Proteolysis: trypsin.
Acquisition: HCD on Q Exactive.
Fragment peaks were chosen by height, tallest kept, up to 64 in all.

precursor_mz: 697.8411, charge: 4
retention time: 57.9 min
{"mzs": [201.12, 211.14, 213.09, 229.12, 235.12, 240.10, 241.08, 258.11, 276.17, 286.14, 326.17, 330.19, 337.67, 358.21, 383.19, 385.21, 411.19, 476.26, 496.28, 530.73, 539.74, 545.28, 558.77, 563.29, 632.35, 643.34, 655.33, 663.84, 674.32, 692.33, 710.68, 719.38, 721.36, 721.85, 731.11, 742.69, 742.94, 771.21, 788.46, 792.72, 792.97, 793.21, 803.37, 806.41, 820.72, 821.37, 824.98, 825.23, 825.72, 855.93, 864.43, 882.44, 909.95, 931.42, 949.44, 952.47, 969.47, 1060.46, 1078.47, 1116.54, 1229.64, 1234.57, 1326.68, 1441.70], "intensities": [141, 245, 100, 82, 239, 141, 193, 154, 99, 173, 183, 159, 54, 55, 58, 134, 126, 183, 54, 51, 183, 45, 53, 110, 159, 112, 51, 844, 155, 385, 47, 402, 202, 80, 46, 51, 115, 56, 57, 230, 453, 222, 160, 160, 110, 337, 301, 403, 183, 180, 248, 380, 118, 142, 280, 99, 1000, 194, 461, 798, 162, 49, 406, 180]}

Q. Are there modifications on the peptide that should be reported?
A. Yes. On the peptide: a diglycine remnant of ubiquitin on K21.

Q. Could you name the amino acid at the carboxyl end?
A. That is arginine (R).

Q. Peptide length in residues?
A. 23 amino acid residues.

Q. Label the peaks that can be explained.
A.
y2	276.17
y4	632.35
y5	719.38
y6	882.44
y7	969.47
y8	1116.54
y8^2	558.77
y9	1229.64
y10	1326.68
y10^2	663.84
y11	1441.70
y11^2	721.36
y13^2	806.41
y14^2	855.93
y18^3	742.69
b2	235.12
b4	476.26
b5	563.29
b6	692.33
b7	821.37
b7^2	411.19
b8	949.44
b9	1078.47
b9^2	539.74
b11	1234.57
b12^2	674.32
y6-18	864.43
y10-17^2	655.33
b3-18	330.19
b5-18	545.28
b6-18^2	337.67
b7-18	803.37
b8-18	931.42
b9-18	1060.46
b9-18^2	530.73
internal EV-28	201.12
internal PL	211.14
internal DP	213.09
internal EV	229.12
internal EQ-18	240.10
internal EQ	258.11
internal EVG	286.14
internal IDP	326.17
internal PLF	358.21
internal GIDP	383.19
internal VGID	385.21

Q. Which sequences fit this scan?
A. HPLQSEEQEVGIDPLFSYSNK[GG]TR
P(correct): 0.99

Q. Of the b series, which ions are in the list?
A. b2, b4, b5, b6, b7, b8, b9, b11 and b12.

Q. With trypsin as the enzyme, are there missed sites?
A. None present.

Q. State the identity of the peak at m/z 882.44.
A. The signal at m/z 882.44 is annotated y6: the last 6 residues (YSNKTR), charge 1+.

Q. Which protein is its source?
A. TBC1 domain family member 5 (Tbc1d5, Q80XQ2), residues 10 to 32 (not unique: other genes encoding it, 1).